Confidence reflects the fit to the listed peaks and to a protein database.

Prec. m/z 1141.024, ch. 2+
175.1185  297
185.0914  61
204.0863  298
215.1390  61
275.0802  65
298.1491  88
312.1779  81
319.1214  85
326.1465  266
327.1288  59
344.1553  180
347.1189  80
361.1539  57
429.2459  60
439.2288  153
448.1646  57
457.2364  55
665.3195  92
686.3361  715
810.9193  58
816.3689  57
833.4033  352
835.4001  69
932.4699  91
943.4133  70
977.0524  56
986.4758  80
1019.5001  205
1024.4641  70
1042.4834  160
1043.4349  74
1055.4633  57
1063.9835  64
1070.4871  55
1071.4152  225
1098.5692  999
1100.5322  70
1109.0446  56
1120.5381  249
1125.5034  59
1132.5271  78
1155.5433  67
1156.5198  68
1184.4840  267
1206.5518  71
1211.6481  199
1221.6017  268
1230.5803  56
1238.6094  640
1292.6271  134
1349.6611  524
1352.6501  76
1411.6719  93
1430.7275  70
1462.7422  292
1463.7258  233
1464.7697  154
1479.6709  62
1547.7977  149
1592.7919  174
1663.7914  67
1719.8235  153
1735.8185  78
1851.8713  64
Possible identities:
- [Carbamyl]-IC[Carbamidomethyl]NMGAEIGATTSVFPYNHR (0.99)
Protein match: Aconitate hydratase, mitochondrial (ACO2, Q99798); Position in protein: 283-302; Organism: Homo sapiens; Precursor neutral mass: 2280.033 Da; Order not fixed by the main ion series: I1-M4, G5-E7, P16-N18
Fragment assignments: 175.1185 -> y(1), 312.1779 -> y(2), 686.3361 -> y(5), 816.3689 -> y(6)-NH3, 833.4033 -> y(6), 932.4699 -> y(7), 1019.5001 -> y(8), 1043.4349 -> b(10)-NH3, 1120.5381 -> y(9), 1132.5271 -> p-NH3^2, 1221.6017 -> y(10), 1292.6271 -> y(11), 1349.6611 -> y(12), 1462.7422 -> y(13), 1719.8235 -> y(16)

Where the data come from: The sample under study is from Homo sapiens. Sample conditions: material: colon mucosal biopsy (sigmoid colon); clinical group: healthy; treatment: snap frozen; time: 0 min before stabilization; method: label-free nanoLC-MS/MS, Q Exactive Plus, positive HCD. Fragmentation used: HCD.